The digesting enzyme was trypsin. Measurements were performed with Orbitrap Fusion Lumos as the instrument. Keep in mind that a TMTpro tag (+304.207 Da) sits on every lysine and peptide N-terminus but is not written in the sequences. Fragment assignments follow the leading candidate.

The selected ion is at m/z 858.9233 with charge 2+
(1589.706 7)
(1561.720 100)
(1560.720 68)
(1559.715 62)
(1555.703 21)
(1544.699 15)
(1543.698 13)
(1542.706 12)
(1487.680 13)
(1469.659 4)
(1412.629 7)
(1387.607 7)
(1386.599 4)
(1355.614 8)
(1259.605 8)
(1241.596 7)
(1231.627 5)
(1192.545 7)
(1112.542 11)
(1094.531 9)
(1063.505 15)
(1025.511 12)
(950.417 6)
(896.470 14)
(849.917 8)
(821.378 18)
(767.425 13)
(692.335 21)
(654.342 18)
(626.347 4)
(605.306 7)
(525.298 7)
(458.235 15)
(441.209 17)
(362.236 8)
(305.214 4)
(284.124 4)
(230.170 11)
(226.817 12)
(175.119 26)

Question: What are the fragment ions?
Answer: 175.119 -> y1, 284.124 -> PAD internal, 305.214 -> intact tag, 362.236 -> b1, 441.209 -> y4-NH3, 458.235 -> y4, 525.298 -> b2, 605.306 -> y5, 626.347 -> a3, 654.342 -> b3, 692.335 -> y6, 767.425 -> b4, 821.378 -> y7, 849.917 -> precursor-H2O 2+, 896.470 -> b5, 950.417 -> y8, 1025.511 -> b6, 1063.505 -> y9, 1094.531 -> b7-H2O, 1112.542 -> b7, 1192.545 -> y10, 1241.596 -> b8-H2O, 1259.605 -> b8, 1355.614 -> y11

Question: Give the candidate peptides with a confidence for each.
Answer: {"GYELEESFPADR": 0.99}